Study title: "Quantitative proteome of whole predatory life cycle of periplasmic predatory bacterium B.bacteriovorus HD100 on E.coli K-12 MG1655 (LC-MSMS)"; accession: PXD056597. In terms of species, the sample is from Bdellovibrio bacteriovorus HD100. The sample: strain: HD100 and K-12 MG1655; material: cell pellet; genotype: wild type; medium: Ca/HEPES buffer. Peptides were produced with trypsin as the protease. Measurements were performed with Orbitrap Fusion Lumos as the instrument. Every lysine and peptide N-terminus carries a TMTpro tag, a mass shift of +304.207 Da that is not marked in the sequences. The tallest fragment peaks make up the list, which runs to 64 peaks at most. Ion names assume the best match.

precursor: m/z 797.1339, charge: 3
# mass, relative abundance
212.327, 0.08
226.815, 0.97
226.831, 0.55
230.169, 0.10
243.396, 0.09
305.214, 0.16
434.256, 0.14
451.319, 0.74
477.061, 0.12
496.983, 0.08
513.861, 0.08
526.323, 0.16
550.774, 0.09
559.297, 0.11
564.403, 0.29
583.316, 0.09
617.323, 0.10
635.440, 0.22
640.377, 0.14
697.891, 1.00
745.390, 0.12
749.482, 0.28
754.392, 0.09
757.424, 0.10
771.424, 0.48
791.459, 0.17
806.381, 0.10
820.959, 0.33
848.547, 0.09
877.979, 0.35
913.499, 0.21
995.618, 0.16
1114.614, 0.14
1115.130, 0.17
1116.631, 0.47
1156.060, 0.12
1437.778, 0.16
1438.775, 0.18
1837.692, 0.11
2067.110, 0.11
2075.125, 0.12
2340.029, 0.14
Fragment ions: 451.319 is y1; 564.403 is y2; 635.440 is y3; 749.482 is y4; 848.547 is y5; 995.618 is y6; 434.256 is b1; 526.323 is b4²⁺; 640.377 is b6²⁺; 697.891 is b7²⁺; 771.424 is b8²⁺; 820.959 is b9²⁺; 877.979 is b10²⁺; 913.499 is b11²⁺; 791.459 is prec-NH3³⁺; 305.214 is intact tag
Top candidate: EKGQVEDFVNAIK [0.99]
Modifications: only the fixed ones
Molecular formula: C89[13C]21H180N20[15N]6O31
Precursor error: -1.5 ppm
Bond coverage: 9 of 12
Source protein: Putative collagenase (Bd0923, Q6MPD3)
Location: 543-555
Species: Bdellovibrio bacteriovorus
Residues whose order the peaks leave open: K2-Q4, V5-E6